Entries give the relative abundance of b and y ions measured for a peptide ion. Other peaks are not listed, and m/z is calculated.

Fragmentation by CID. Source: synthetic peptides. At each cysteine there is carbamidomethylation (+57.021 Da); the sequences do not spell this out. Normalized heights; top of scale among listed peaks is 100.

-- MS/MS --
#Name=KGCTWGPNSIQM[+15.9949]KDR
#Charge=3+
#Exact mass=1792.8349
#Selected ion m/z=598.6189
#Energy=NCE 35
# Peak m/z	I(rel)	Annotation
175.119	9	y(1)+
209.624	2	y(3)++
290.146	7	y(2)+
346.154	2	b(3)+
347.171	2	y(5)++
403.713	5	y(6)++
418.241	12	y(3)+
447.202	12	b(4)+
451.203	5	b(8)++
494.719	16	b(9)++
504.251	5	y(8)++
551.261	5	b(10)++
552.777	12	y(9)++
565.276	23	y(4)+
581.288	84	y(10)++
615.290	7	b(11)++
633.281	14	b(5)+
674.327	16	y(11)++
688.808	2	b(12)++
690.303	16	b(6)+
693.335	51	y(5)+
724.851	19	y(12)++
787.356	2	b(7)+
804.867	21	y(13)++
806.419	12	y(6)+
810.369	44	b(14)++
833.377	100	y(14)++
893.451	7	y(7)+
901.398	12	b(8)+
988.431	16	b(9)+
1007.494	2	y(8)+
1101.515	7	b(10)+

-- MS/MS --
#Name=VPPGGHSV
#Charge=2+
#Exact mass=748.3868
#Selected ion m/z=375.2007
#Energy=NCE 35
# Peak m/z	I(rel)	Annotation
197.128	38	b(2)+
277.140	13	y(6)++
316.661	5	b(7)++
325.666	64	y(7)++
456.220	1	y(5)+
545.283	1	b(6)+
553.273	100	y(6)+
650.326	3	y(7)+

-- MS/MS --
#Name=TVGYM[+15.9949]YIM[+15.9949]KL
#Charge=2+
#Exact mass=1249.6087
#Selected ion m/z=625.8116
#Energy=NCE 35
# Peak m/z	I(rel)	Annotation
201.123	12	b(2)+
258.145	3	b(3)+
260.197	11	y(2)+
407.232	9	y(3)+
421.208	4	b(4)+
497.243	7	y(7)++
520.316	12	y(4)+
525.754	20	y(8)++
560.264	100	b(9)++
568.244	10	b(5)+
575.288	6	y(9)++
683.380	9	y(5)+
731.307	7	b(6)+
830.415	10	y(6)+
844.391	8	b(7)+
991.426	35	b(8)+
993.478	9	y(7)+
1050.500	76	y(8)+
1119.521	5	b(9)+

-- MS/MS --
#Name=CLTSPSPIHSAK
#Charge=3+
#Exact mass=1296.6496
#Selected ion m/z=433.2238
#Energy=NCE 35
# Peak m/z	I(rel)	Annotation
147.113	2	y(1)+
221.624	2	y(4)++
274.122	29	b(2)+
305.182	6	y(3)+
326.692	44	y(6)++
370.208	5	y(7)++
375.170	12	b(3)+
418.735	89	y(8)++
442.241	11	y(4)+
462.202	36	b(4)+
497.245	3	b(9)++
512.775	100	y(10)++
540.761	3	b(10)++
555.325	6	y(5)+
559.254	4	b(5)+
569.317	7	y(11)++
576.279	2	b(11)++
646.286	8	b(6)+
652.378	46	y(6)+
739.410	4	y(7)+
836.462	10	y(8)+

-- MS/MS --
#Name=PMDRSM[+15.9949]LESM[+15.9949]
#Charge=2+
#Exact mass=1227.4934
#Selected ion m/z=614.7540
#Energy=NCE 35
# Peak m/z	I(rel)	Annotation
229.101	4	b(2)+
253.085	50	y(2)+
344.127	10	b(3)+
382.128	4	y(3)+
424.194	4	b(7)++
488.715	24	b(8)++
495.212	12	y(4)+
500.229	14	b(4)+
532.231	36	b(9)++
566.228	4	y(9)++
587.261	14	b(5)+
642.247	2	y(5)+
729.279	4	y(6)+
734.296	22	b(6)+
847.380	44	b(7)+
885.380	10	y(7)+
976.423	100	b(8)+
1000.407	22	y(8)+
1063.455	38	b(9)+
1131.448	4	y(9)+

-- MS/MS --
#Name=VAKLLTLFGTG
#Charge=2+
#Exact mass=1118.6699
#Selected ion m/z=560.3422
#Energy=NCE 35
# Peak m/z	I(rel)	Annotation
171.113	2	b(2)+
177.087	2	y(2)+
234.108	9	y(3)+
299.208	4	b(3)+
381.177	23	y(4)+
412.292	9	b(4)+
443.792	2	b(8)++
472.302	6	b(9)++
475.289	7	y(9)++
494.261	23	y(5)+
510.808	23	y(10)++
522.826	41	b(10)++
525.376	100	b(5)+
595.309	76	y(6)+
626.424	18	b(6)+
708.393	7	y(7)+
739.508	42	b(7)+
821.477	10	y(8)+
886.576	44	b(8)+
943.598	9	b(9)+
949.572	10	y(9)+
1020.609	4	y(10)+

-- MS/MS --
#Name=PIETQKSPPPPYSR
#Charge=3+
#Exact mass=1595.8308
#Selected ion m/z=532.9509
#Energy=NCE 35
# Peak m/z	I(rel)	Annotation
211.144	8	b(2)+
310.164	13	y(5)++
340.187	7	b(3)+
349.198	2	b(6)++
358.690	26	y(6)++
392.714	10	b(7)++
407.216	100	y(7)++
425.214	1	y(3)+
441.234	34	b(4)+
450.732	17	y(8)++
489.766	14	b(9)++
514.780	9	y(9)++
522.267	16	y(4)+
538.293	2	b(10)++
569.293	11	b(5)+
578.809	3	y(10)++
586.819	2	b(11)++
619.320	49	y(5)+
629.333	13	y(11)++
693.854	76	y(12)++
697.388	33	b(6)+
716.373	41	y(6)+
750.396	14	y(13)++
784.420	33	b(7)+
813.425	31	y(7)+
881.473	2	b(8)+
900.457	7	y(8)+

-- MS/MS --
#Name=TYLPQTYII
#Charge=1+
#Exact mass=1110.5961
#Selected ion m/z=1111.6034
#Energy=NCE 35
# Peak m/z	I(rel)	Annotation
378.202	3	b(3)+
603.314	31	b(5)+
704.361	14	b(6)+
734.408	100	y(6)+
847.492	29	y(7)+
867.425	50	b(7)+
980.509	96	b(8)+

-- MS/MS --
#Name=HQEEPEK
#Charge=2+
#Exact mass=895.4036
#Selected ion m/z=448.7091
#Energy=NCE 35
# Peak m/z	I(rel)	Annotation
147.113	12	y(1)+
262.609	16	b(4)++
266.125	41	b(2)+
316.150	16	y(5)++
373.208	84	y(3)+
375.656	34	b(6)++
380.180	19	y(6)++
395.167	44	b(3)+
502.251	34	y(4)+
524.210	100	b(4)+
621.263	6	b(5)+
631.293	66	y(5)+
750.305	34	b(6)+
759.352	88	y(6)+